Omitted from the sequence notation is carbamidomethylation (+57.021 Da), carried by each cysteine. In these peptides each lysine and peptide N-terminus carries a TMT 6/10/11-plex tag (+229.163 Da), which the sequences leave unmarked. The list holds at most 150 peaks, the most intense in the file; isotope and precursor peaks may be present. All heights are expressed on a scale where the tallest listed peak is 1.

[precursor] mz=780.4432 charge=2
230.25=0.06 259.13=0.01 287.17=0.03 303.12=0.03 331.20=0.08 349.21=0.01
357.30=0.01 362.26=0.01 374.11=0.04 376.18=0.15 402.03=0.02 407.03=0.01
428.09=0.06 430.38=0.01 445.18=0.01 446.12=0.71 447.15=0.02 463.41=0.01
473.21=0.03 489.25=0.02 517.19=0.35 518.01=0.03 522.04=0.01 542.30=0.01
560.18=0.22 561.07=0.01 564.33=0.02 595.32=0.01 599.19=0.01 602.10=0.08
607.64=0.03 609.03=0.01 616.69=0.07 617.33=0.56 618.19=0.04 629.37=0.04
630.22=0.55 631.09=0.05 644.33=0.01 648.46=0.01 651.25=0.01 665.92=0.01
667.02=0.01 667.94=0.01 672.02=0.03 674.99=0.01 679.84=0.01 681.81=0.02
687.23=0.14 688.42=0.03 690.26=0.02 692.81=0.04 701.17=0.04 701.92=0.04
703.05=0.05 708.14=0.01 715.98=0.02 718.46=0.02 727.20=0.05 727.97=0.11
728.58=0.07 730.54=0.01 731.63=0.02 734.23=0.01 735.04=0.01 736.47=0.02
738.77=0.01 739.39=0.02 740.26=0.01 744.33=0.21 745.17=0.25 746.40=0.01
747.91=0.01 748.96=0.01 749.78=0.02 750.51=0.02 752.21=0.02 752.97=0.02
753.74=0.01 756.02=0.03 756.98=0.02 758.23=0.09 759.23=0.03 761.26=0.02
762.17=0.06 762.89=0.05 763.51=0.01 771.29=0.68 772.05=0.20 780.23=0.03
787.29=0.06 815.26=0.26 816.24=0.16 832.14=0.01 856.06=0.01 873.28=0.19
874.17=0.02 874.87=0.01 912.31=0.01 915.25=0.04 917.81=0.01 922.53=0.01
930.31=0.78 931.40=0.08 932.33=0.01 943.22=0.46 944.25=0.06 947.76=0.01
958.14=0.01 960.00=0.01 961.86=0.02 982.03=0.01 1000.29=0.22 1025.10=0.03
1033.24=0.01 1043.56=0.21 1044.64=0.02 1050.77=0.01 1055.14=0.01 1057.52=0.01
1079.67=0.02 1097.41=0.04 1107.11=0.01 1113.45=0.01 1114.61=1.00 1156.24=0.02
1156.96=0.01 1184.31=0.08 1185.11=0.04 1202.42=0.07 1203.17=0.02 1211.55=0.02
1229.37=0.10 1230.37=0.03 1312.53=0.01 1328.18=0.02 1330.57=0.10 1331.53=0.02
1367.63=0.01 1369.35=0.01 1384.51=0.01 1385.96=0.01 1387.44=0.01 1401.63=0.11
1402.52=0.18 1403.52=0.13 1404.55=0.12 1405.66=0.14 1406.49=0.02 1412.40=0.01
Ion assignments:
y_1 +K: 376.18
y_3 +PS: 560.18
y_4 +G: 617.33
y_5 +Q: 745.17
y_7 +GA: 873.28
y_8 +G: 930.31
y_9 +L: 1043.56
y_10 +A: 1114.61
y_11 +D: 1229.37
b_1 +T: 331.20
b_2 +D: 446.12
b_3 +A: 517.19
b_4 +L: 630.22
b_5 +G: 687.23
b_6 +G: 744.33
b_7 +A: 815.26
b_8 +Q: 943.22
b_9 +G: 1000.29
b_11 +PS: 1184.31
b_2-H2O: 428.09
a_1: 303.12
a_3: 489.25
a_4: 602.10
a_7: 787.29
precursor-H2O²⁺: 771.29
b_2 isotope: 447.15
b_3 isotope: 518.01
y_3 isotope: 561.07
y_4 isotope: 618.19
b_4 isotope: 631.09
b_5 isotope: 688.42
y_7 isotope: 874.17
y_8 isotope: 931.40
b_8 isotope: 944.25
y_9 isotope: 1044.64
b_11 isotope: 1185.11
y_11 isotope: 1230.37
Leading candidate: TDALGGAQGPSK (confidence 0.99)
Calculated monoisotopic mass: 1558.8721 Da; Protein match: Cadherin EGF LAG seven-pass G-type receptor 3 (Celsr3, Q91ZI0); Residues: 1602-1613; Species: Mus musculus; Neutral mass: 1558.872 Da

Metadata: The sample derives from Mus musculus. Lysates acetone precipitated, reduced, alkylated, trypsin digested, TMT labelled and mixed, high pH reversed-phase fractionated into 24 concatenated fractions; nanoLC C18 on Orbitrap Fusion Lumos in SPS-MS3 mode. The peptides come from proteins digested with trypsin. For these spectra the fragmentation method was CID. Low-resolution MS/MS; allow 0.5 m/z on fragment masses.